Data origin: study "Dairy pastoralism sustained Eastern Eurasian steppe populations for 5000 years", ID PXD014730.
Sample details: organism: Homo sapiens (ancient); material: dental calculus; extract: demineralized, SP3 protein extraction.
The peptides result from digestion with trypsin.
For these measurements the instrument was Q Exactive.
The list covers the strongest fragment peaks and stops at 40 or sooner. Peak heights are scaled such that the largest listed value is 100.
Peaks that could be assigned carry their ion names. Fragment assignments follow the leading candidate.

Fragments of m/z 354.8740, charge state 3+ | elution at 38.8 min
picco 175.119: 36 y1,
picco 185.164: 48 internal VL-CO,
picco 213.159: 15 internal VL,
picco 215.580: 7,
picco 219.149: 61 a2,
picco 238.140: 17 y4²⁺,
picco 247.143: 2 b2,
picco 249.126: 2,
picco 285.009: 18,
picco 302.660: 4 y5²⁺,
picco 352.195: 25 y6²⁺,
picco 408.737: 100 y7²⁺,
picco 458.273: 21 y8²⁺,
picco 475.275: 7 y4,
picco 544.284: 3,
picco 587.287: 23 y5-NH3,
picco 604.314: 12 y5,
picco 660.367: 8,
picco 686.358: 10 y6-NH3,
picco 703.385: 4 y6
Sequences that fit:
1) FVLVEGSRR (0.99)
Mods: none | Elemental formula: C47H79N15O13 | Explained intensity: 91% | Measured neutral mass: 1061.600 Da